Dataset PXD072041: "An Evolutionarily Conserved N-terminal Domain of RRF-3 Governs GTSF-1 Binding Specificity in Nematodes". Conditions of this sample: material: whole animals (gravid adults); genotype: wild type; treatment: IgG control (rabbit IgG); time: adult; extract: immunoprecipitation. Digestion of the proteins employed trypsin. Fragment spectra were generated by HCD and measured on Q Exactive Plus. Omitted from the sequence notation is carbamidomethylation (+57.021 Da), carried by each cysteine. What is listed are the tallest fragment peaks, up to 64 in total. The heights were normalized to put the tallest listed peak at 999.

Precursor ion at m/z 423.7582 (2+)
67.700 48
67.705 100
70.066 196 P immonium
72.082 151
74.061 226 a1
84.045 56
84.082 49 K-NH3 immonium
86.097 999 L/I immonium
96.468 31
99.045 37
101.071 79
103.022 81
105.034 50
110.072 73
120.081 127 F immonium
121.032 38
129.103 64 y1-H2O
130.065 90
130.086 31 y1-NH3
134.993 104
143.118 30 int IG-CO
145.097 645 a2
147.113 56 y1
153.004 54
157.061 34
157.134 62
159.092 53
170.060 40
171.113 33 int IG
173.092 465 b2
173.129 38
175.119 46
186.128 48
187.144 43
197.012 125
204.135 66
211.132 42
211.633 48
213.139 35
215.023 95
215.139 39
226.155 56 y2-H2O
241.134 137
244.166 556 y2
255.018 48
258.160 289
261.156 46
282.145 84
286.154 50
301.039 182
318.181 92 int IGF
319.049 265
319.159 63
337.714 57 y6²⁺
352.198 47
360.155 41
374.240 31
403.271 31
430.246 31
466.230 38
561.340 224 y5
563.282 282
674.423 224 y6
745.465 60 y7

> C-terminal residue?
Lysine, K.

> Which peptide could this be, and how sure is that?
TAIGFIPK
ID confidence: 98%
Also possible: -

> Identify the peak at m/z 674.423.
The ion y6 accounts for m/z 674.423: the last 6 residues (IGFIPK), charge 1+.

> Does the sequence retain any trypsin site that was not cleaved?
No, none.